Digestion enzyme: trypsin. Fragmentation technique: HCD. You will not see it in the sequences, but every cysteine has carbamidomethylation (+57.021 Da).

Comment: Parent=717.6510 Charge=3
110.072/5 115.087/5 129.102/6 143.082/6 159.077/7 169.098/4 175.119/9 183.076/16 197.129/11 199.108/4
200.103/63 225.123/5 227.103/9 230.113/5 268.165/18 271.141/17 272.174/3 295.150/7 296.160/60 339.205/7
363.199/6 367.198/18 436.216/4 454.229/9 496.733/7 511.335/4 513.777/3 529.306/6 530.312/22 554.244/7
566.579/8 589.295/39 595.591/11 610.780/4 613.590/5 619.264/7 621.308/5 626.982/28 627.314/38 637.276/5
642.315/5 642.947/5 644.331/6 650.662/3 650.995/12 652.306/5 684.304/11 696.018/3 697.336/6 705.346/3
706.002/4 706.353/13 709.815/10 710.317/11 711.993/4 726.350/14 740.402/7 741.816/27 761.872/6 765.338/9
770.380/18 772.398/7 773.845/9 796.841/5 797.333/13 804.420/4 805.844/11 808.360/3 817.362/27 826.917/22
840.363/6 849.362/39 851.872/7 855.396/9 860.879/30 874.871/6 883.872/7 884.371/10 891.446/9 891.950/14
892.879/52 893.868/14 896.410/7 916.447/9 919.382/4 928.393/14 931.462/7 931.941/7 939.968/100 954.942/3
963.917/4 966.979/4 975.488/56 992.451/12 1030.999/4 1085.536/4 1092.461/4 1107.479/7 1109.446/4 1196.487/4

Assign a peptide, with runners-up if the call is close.
[-17.0265]-QLAASSQDM[+15.9949]IDHEHPESTR (99%)

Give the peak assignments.
296.160 is b3, 892.879 is y15^2, 849.362 is y14^2, 589.295 is y5, 860.879 is y15-CH4SO^2, 741.816 is y12^2, 817.362 is y14-CH4SO^2, 268.165 is a3, 367.198 is b4, 726.350 is y6, 928.393 is y16^2, 797.333 is y13-NH3^2, 992.451 is y8, 684.304 is y11^2, 805.844 is y13^2, 710.317 is y12-CH4SO^2+i, 197.129 is a2, 709.815 is y12-CH4SO^2, 884.371 is y15-NH3^2, 454.229 is b5, 175.119 is y1, 855.396 is y7, 773.845 is y13-CH4SO^2, 295.150 is y5^2, 554.244 is y9^2, 339.205 is a4, 883.872 is y15-H2O^2, 619.264 is y16^3, 1107.479 is y9, 496.733 is y8^2, 363.199 is y3, 840.363 is y14-H2O^2, 230.113 is AAS internal, 796.841 is y13-H2O^2, 110.072 is H immonium, 652.306 is y11-CH4SO^2, 225.123 is b2, 642.947 is y17^3, 610.780 is y10^2, 436.216 is b5-H2O, 963.917 is y17^2, 919.382 is y16-H2O^2